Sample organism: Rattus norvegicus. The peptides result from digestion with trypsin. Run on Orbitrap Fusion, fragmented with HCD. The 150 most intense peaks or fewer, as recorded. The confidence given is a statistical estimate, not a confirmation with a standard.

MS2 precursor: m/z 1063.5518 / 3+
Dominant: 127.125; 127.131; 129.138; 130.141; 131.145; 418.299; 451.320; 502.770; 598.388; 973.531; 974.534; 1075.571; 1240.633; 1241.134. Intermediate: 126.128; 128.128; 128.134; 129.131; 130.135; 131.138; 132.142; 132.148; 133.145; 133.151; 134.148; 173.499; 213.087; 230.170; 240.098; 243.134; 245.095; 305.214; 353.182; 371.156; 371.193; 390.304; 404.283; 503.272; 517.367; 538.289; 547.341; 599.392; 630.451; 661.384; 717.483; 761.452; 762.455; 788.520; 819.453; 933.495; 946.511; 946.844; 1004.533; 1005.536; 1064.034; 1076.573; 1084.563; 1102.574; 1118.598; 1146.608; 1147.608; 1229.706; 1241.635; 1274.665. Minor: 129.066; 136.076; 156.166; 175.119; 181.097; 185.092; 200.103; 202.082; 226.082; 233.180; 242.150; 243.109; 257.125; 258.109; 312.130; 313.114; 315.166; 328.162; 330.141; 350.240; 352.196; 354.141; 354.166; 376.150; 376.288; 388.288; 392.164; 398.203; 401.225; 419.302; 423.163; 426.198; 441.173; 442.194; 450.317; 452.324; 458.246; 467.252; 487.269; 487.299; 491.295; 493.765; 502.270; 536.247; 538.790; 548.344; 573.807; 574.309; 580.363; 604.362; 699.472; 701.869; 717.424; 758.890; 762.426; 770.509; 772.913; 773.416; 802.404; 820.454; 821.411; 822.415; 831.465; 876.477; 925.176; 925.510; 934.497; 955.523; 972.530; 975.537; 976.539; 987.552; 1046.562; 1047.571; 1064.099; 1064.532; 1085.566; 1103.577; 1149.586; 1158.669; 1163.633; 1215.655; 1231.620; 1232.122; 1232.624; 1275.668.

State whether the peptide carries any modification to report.
Yes: a TMTpro tag on the N-terminus and a TMTpro tag on K24.

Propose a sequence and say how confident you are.
* [TMTpro]-IEGGTGNAAAQQNSLEQLEPDYFK[TMTpro], very strong

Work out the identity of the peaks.
y5 (973.531), y1 (451.320), reporter ion (129.138), y5 13C (974.534), b9 (1075.571), b1 (418.299), reporter ion (127.125), reporter ion (131.145), reporter ion (127.131), reporter ion (130.141), y2 (598.388), reporter ion (129.131), reporter ion (126.128), reporter ion (132.142), reporter ion (131.138), reporter ion (133.151), reporter ion (128.128), reporter ion (132.148), reporter ion (133.145), reporter ion (128.134), reporter ion (134.148), b10 (1146.608), b8 (1004.533), reporter ion (130.135), y3 (761.452), intact tag (305.214), b7 (933.495), b9 13C (1076.573), b11 (1274.665), b2 (547.341), y6 (1102.574), a1 (390.304), b8 13C (1005.536), internal EQ-H2O (240.098), b4 (661.384), internal LEQ (371.193), y6-H2O (1084.563), b10 13C (1147.608), internal PD (213.087), y3 13C (762.455), b6 (819.453), y2 13C (599.392), internal LEQ-H2O (353.182), internal LE (243.134), internal PDY (376.150), y6 13C (1103.577), a9 (1047.571), b11 13C (1275.668), y5 13C2 (975.537), y7 (1215.655), b1 13C (419.302), y4 (876.477), b7 13C (934.497), b3 (604.362), internal EQ (258.109), internal QQ (257.125), y1 13C (452.324), internal PD-CO (185.092), a8 (976.539), b2 13C (548.344), internal QNS-H2O (312.130), internal QNS (330.141), y6-H2O 13C (1085.566), internal AQ (200.103), internal QN (243.109), internal QL (242.150), b6 13C (820.454), b5 (762.426), internal AQQ (328.162), y5^2 (487.269), internal NS (202.082), imm Y (136.076), internal NSL (315.166), y5-H2O (955.523)